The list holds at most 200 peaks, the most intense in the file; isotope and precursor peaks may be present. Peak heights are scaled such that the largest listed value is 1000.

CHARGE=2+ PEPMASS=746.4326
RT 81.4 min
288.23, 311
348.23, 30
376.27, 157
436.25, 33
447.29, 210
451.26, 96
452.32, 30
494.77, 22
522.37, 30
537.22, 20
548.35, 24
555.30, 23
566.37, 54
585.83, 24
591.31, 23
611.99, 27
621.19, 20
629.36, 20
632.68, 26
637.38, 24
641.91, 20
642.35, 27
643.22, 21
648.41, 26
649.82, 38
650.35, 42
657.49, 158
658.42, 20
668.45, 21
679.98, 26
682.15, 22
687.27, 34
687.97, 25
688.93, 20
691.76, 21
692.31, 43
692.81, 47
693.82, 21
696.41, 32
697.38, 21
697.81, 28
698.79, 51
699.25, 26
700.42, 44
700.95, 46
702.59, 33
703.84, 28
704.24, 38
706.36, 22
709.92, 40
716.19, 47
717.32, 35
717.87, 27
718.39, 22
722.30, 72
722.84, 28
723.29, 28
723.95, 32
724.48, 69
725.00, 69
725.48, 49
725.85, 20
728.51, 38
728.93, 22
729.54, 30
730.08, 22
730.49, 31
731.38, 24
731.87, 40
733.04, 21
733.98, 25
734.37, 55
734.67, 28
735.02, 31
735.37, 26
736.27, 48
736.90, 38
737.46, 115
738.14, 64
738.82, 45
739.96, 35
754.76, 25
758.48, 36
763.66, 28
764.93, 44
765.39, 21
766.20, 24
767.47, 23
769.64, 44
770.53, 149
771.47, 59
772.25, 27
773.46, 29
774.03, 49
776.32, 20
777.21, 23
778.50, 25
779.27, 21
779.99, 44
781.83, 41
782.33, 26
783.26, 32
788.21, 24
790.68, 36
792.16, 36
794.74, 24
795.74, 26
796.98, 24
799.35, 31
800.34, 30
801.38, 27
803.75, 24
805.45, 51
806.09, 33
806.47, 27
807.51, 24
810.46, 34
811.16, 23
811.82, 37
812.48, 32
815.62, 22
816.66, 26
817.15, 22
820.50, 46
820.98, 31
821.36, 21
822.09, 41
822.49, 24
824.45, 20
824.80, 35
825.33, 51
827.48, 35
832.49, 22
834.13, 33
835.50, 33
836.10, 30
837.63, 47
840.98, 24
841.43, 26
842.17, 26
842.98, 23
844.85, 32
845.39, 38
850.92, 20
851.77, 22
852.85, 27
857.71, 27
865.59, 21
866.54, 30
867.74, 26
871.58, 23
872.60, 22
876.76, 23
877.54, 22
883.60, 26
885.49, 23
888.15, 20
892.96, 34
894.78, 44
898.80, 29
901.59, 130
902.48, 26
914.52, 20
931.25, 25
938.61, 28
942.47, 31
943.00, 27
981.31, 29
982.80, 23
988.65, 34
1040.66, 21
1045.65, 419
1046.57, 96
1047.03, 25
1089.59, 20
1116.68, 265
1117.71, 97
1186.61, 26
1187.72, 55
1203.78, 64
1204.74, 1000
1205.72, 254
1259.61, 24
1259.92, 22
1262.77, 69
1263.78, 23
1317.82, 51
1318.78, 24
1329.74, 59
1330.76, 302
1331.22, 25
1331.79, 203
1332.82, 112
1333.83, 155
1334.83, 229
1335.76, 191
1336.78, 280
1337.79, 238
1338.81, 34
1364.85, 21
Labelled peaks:
288.23	y2
376.27	b1
447.29	b2
591.31	y5
657.49	b4
658.42	b4 iso1
737.46	precursor-H2O++
770.53	b5
771.47	b5 iso1
835.50	y7
883.60	b6-H2O
901.59	b6
902.48	b6 iso1
988.65	b7
1045.65	y9
1046.57	y9 iso1
1116.68	y10
1117.71	y10 iso1
1204.74	b9
1205.72	b9 iso1
1317.82	b10
1318.78	b10 iso1
Top hit: [TMTpro]-AAPLLMSTDLR
Confidence: secure
PTMs: a TMTpro tag on the N-terminus | Theoretical neutral mass: 1490.8451 Da | Precursor error: +3.7 ppm | Intensity explained: 34% | Cleavages seen: 8 of 10 | Residues whose order the peaks leave open: P3-L4, T8-D9

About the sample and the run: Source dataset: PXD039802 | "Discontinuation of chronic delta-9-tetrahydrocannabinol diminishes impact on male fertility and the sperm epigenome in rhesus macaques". Derived from Macaca mulatta. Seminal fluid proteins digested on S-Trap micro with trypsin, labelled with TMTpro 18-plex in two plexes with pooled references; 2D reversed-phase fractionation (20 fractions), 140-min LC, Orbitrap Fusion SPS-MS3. Sample details: run type: fraction series; material: seminal fluid; mixed conditions: pre-THC, moderate THC, heavy THC and post-discontinuation samples plus pooled reference. Digested with trypsin. MS instrument: Orbitrap Fusion. Expect fragment mass errors of up to 0.5 m/z.